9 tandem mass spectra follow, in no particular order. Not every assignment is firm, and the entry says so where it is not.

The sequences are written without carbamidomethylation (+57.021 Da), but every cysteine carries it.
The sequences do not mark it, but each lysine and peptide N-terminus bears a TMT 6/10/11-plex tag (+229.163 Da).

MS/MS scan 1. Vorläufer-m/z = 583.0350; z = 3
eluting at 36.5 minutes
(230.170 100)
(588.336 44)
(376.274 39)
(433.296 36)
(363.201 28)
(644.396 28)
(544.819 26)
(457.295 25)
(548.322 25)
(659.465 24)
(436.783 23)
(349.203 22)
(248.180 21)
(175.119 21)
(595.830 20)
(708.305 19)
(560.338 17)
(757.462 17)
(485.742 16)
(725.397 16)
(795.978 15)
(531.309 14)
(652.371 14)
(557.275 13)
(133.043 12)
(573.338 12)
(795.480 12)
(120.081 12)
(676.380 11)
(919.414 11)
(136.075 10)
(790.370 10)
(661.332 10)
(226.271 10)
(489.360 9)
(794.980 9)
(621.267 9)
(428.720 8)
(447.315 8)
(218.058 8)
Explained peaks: 376.274 y1 +K | 489.360 y2 +I | 659.465 y4 +GI | 531.309 y8++ | 436.783 b4++ | 544.819 b6++ +TN(deam) | 573.338 b7++ +G | 757.462 y5-NH3 | 230.170 intact tag
Matches:
* VKADTN(deam)GIIK: almost certain
PTMs: deamidation on N6; Monoisotopic mass: 1746.0860 Da; Backbone bonds with an ion: 6 of 9; From protein: ATP-dependent RNA helicase DDX19A (DDX19A, Q9NUU7)

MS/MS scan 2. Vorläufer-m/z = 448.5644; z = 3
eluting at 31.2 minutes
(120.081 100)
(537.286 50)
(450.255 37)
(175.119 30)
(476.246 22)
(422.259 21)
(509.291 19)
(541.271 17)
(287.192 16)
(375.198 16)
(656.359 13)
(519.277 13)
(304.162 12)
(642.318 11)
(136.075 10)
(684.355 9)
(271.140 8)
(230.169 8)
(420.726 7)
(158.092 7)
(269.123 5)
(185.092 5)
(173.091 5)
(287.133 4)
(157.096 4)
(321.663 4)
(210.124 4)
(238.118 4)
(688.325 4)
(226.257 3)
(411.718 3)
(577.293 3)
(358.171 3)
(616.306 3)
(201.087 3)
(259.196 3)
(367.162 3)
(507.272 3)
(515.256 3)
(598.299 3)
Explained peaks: 175.119 y1 +R | 304.162 y2 +E | 375.198 y3 +A | 476.246 y4 +T | 577.293 y5 +T | 287.192 b1 +G | 450.255 b2 +Y | 537.286 b3 +S | 684.355 b4 +F | 158.092 y1-NH3 | 287.133 y2-NH3 | 358.171 y3-NH3 | 642.318 y6-H2O | 321.663 y6-H2O++ | 519.277 b3-H2O | 259.196 a1 | 422.259 a2 | 509.291 a3 | 656.359 a4 | 157.096 T(-h2o)T-CO internal | 173.091 TA internal | 185.092 T(-h2o)T internal | 201.087 AE internal | 120.081 imm. F | 136.075 imm. Y | 230.169 intact tag
Matches:
* GYSFT(-h2o)TTAER: more likely than not
* GYSFTT(-h2o)TAER: less likely
Localization is not certain.

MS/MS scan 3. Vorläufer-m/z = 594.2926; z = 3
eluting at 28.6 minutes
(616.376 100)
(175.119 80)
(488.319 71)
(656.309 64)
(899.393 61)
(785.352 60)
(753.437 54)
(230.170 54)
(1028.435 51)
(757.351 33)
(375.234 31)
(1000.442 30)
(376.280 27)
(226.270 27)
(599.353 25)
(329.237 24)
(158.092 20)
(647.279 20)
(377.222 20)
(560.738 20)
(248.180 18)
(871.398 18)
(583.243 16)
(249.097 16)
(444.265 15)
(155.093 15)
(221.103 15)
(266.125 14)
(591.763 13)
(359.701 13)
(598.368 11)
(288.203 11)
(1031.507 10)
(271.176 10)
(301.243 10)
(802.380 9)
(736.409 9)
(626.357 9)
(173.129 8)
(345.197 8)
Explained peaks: 175.119 y1 +R | 288.203 y2 +L | 375.234 y3 +S | 488.319 y4 +L | 616.376 y5 +Q | 753.437 y6 +H | 377.222 y6++ | 329.237 b1 +V | 444.265 b2 +D | 656.309 b4 +N(-nh3)D | 785.352 b5 +E | 899.393 b6 +N | 1028.435 b7 +E | 647.279 b9++ +HQ | 158.092 y1-NH3 | 271.176 y2-NH3 | 598.368 y5-H2O | 599.353 y5-NH3 | 736.409 y6-NH3 | 301.243 a1 | 757.351 a5 | 871.398 a6 | 1000.442 a7 | 266.125 HQ internal | 230.170 intact tag
Matches:
* VDN(-nh3)DENEHQLSLR: more likely than not

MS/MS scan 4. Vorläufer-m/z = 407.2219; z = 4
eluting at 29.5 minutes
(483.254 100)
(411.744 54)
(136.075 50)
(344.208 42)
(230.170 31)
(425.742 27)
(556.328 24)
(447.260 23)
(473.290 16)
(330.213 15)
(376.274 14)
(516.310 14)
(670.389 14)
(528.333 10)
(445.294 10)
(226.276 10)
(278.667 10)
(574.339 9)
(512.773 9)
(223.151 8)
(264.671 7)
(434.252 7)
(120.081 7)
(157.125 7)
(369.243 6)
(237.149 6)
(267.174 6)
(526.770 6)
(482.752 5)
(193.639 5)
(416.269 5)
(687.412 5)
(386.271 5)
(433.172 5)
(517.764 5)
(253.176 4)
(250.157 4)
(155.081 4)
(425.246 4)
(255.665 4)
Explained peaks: 376.274 y1 +K | 445.294 y2 +S(-h2o) | 223.151 y2++ | 574.339 y3 +E | 386.271 b1 +R | 193.639 b1++ | 267.174 b2++ +F | 687.412 b4 +PG | 344.208 b4++ | 425.742 b5++ +Y | 483.254 b6++ +D | 526.770 b7++ +S | 556.328 y3-H2O | 278.667 y3-H2O++ | 516.310 b2-NH3 | 670.389 b4-NH3 | 517.764 b7-H2O++ | 155.081 PG internal | 433.172 PGYD internal | 120.081 imm. F | 136.075 imm. Y | 230.170 intact tag
Matches:
* RFPGYDSES(-h2o)K: highly likely
PTMs: dehydration on S9; Monoisotopic mass: 1624.8615 Da; Backbone bonds with an ion: 8 of 9; From protein: Large ribosomal subunit protein uL18 (RPL5, P46777)

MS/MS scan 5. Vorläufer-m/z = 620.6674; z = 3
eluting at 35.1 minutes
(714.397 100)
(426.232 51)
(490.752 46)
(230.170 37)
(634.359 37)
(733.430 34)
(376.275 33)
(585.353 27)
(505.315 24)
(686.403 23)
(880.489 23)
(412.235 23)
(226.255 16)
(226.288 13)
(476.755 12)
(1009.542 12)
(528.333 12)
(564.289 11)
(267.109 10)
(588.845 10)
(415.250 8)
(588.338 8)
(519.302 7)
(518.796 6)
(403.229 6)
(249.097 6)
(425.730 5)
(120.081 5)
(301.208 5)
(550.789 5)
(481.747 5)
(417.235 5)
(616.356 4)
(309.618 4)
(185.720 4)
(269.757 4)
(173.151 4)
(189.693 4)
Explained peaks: 376.275 y1 +K | 505.315 y2 +E | 634.359 y3 +E | 733.430 y4 +V | 880.489 y5 +F | 1009.542 y6 +E | 301.208 b1 +A | 415.250 b2 +N | 528.333 b3 +L | 585.353 b4 +G | 714.397 b5 +E | 426.232 b6++ +H | 490.752 b7++ +E | 564.289 b8++ +F | 616.356 y3-H2O | 481.747 b7-H2O++ | 686.403 a5 | 249.097 EH-H2O internal | 267.109 EH internal | 120.081 imm. F | 230.170 intact tag
Matches:
* ANLGEHEFVEEK: almost certain
PTMs: only the fixed ones; Monoisotopic mass: 1858.9831 Da; Backbone bonds with an ion: 11 of 11; From protein: SUMO-activating enzyme subunit 1 (SAE1, Q9UBE0)

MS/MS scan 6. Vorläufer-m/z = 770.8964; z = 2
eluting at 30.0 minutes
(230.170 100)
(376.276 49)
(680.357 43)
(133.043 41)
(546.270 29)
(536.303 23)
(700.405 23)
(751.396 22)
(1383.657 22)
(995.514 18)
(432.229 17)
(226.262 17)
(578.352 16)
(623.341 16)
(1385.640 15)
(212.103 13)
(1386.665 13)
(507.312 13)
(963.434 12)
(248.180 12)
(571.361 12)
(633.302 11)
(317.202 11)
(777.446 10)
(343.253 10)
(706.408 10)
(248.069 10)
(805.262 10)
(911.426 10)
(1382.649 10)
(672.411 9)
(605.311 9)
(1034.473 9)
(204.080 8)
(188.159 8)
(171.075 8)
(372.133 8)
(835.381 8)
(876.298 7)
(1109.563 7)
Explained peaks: 376.276 y1 +K | 507.312 y2 +M | 578.352 y3 +A | 706.408 y4 +Q | 777.446 y5 +A | 995.514 y7 +SM | 1109.563 y8 +N | 317.202 b1 +S | 432.229 b2 +N(deam) | 546.270 b3 +N | 633.302 b4 +S | 835.381 b6 +MA | 963.434 b7 +Q | 1034.473 b8 +A | 605.311 a4 | 230.170 intact tag
Matches:
* SN(deam)NSMAQAMK: almost certain
PTMs: deamidation on N2; Monoisotopic mass: 1539.7791 Da; Backbone bonds with an ion: 9 of 9; From protein: Charged multivesicular body protein 2a (CHMP2A, O43633)

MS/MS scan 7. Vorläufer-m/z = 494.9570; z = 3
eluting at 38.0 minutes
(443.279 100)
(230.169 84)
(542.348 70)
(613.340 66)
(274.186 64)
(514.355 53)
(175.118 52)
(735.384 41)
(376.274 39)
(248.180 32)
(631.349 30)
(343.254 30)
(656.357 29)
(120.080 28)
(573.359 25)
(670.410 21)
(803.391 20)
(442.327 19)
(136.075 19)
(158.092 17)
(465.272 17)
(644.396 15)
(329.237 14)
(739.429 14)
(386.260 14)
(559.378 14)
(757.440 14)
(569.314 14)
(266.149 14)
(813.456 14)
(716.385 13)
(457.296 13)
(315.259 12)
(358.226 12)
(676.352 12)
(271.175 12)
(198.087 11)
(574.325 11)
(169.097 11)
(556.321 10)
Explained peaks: no ion series assigned
Matches: unknown

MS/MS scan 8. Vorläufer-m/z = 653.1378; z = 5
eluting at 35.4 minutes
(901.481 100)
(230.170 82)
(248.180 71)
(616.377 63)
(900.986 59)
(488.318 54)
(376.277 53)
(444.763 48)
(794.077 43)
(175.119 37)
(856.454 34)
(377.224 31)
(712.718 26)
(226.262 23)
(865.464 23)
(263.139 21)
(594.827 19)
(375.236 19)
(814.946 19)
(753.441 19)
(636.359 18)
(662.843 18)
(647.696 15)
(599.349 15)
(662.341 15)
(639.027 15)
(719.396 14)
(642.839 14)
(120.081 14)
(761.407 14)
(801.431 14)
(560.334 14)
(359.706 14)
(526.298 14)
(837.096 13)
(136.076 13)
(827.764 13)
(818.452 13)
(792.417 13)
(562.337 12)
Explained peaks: 175.119 y1 +R | 375.236 y3 +SL | 488.318 y4 +L | 616.377 y5 +Q | 753.441 y6 +H | 377.224 y6++ | 444.763 b4++ | 526.298 b5++ +Y | 594.827 b6++ +H | 636.359 b10+++ | 794.077 b14+++ | 837.096 b15+++ +E | 599.349 y5-NH3 | 865.464 y7-NH3 | 120.081 imm. F | 136.076 imm. Y | 230.170 intact tag
Matches:
* ADKDYHFKVDN(deam)DENEHQLSLR: about even
* ADKDYHFKVDNDEN(deam)EHQLSLR: less likely
Localization is not certain.
From protein: Nucleophosmin (NPM1, P06748)

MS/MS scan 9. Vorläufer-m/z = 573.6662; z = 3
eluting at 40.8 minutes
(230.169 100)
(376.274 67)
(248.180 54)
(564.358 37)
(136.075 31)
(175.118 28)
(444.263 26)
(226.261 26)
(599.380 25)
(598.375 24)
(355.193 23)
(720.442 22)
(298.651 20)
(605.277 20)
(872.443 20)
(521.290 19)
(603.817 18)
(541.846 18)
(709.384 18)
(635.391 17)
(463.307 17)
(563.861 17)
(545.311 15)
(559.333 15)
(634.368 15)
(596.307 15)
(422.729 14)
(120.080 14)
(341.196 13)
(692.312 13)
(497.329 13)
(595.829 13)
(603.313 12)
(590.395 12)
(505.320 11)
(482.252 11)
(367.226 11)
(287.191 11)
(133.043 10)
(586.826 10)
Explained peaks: 376.274 y1 +K | 463.307 y2 +S | 564.358 y3 +T | 635.391 y4 +A | 367.226 b1 +H | 482.252 b2 +N(deam) | 596.307 b3 +N | 298.651 b3++ | 709.384 b4 +L | 355.193 b4++ | 872.443 b5 +Y | 136.075 imm. Y | 230.169 intact tag
Matches:
* HN(deam)NLYLVATSK: highly likely
PTMs: deamidation on N2; Monoisotopic mass: 1717.9769 Da; Backbone bonds with an ion: 9 of 10; From protein: AP-1 complex subunit mu-1 (AP1M1, Q9BXS5)

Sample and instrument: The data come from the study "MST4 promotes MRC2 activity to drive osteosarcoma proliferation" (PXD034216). The sample is from Homo sapiens. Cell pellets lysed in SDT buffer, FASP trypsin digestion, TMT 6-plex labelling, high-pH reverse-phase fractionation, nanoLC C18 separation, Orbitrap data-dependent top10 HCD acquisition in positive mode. Enzyme: trypsin. Spectra were recorded on Orbitrap Fusion using HCD fragmentation.